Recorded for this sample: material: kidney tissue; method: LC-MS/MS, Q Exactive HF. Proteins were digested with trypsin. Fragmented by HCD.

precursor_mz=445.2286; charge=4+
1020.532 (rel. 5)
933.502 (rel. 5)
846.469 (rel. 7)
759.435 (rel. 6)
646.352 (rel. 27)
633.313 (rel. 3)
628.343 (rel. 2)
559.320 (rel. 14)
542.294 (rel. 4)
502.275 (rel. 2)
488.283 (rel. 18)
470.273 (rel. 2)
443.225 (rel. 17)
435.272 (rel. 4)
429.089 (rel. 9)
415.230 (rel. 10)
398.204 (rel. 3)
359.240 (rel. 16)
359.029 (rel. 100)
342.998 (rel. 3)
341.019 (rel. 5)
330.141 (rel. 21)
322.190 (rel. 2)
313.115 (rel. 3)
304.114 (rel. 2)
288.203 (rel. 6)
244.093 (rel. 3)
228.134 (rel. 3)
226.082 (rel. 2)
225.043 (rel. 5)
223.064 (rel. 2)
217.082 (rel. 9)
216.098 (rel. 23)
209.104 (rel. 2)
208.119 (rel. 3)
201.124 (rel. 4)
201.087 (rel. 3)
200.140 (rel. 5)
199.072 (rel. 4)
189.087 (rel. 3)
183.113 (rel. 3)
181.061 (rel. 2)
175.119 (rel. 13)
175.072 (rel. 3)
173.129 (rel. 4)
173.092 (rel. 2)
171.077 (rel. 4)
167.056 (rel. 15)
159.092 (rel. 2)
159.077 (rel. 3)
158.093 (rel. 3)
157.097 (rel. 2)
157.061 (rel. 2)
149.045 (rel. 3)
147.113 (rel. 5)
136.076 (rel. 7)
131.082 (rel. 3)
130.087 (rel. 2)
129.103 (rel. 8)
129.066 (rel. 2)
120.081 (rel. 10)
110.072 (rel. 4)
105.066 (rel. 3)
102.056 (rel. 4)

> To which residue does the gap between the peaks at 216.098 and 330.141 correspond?
Peak-to-peak difference 114.043; matches asparagine (N), residue mass 114.043.

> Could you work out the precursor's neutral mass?
From (m/z − 1.00728) × 4 we get 1776.885 Da.

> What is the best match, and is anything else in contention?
{"SQNIVTDSSSLSAEAIR": "high"}

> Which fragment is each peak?
102.056  imm E
131.082  internal SA-CO
157.061  internal SS-H2O
158.093  y1-NH3
159.077  internal SA
173.092  internal AE-CO
173.129  internal VT-CO
175.072  internal SS
175.119  y1
183.113  internal VT-H2O
189.087  internal TD-CO
199.072  b2-NH3
200.140  internal NI-CO
201.087  internal AE
201.124  internal VT
216.098  b2
217.082  internal TD
228.134  internal NI
288.203  y2
304.114  internal TDS
313.115  b3-NH3
330.141  b3
359.240  y3
415.230  a4
443.225  b4
470.273  y4-H2O
488.283  y4
542.294  b5
559.320  y5
628.343  y6-H2O
646.352  y6
759.435  y7
846.469  y8
933.502  y9
1020.532  y10

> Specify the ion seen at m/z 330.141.
The signal at m/z 330.141 corresponds to b3, namely the first 3 residues (SQN), charge 1+.